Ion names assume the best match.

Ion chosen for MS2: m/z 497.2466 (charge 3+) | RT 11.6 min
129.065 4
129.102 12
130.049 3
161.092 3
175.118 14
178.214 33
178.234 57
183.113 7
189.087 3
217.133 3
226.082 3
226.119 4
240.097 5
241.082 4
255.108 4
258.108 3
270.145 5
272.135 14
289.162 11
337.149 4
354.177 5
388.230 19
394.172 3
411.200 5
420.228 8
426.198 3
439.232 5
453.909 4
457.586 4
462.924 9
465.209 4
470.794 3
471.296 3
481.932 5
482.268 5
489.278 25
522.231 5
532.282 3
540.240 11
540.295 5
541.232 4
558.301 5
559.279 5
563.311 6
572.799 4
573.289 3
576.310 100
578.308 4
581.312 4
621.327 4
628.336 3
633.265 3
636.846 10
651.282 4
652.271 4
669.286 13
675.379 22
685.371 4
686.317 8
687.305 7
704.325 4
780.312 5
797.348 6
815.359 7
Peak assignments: {"y5": 576.31, "y4": 489.28, "y6": 675.38, "y3": 388.23, "y2-NH3": 272.14, "y1": 175.12, "b6-H2O": 669.29, "b5-H2O": 540.24, "y2": 289.16, "b7": 815.36, "b7-H2O": 797.35, "b4-H2O": 411.20, "b3-H2O": 354.18, "internal EQ-H2O": 240.10, "y5-NH3": 559.28, "y5-H2O": 558.30, "internal ST-CO": 161.09, "internal EQ": 258.11, "b2-H2O": 226.08, "internal ST": 189.09}
Leading candidate: ENKGEEQVSTVNR (confident, 99%)
Elemental formula: C59H100N20O25 | Monoisotopic mass: 1488.7168 Da | Precursor mass error: +0.8 ppm | Matched intensity: 49% | Residues whose order the peaks leave open: E1-Q7

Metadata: Source species: Arabidopsis thaliana. Sample details: strain: Col-0; method: IP-MS, 140 min gradient, Orbitrap. The digestion used trypsin. The data were collected using HCD fragmentation.